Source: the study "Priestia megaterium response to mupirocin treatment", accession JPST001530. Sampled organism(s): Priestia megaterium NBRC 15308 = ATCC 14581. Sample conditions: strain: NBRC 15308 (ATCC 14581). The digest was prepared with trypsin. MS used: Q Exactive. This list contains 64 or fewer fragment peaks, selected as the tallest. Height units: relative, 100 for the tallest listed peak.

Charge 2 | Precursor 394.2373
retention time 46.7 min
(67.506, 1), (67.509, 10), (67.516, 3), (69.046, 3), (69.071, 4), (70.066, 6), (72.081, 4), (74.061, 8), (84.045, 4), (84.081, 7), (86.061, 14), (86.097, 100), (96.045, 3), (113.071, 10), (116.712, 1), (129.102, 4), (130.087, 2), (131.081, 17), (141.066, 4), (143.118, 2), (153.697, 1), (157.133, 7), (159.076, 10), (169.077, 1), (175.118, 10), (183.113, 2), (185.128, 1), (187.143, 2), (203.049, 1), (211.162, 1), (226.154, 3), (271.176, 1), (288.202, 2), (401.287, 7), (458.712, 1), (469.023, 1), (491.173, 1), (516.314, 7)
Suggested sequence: GTIDLLR
Conf.: secure, 98%
Molecular formula: C34H62N10O11
Monoisotopic mass: 786.4600 Da
Share of listed intensity explained: 62%
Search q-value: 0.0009
Protein match: Exonuclease family protein (BG04_4687, A0A0B6ATF4)
Explained peaks: immonium L/I at 86.097; a2+ at 131.081; b2+ at 159.076; y1+ at 175.118; immonium T at 74.061; y3+ at 401.287; y4+ at 516.314; b2-H2O+ at 141.066; y2+ at 288.202; y2-NH3+ at 271.176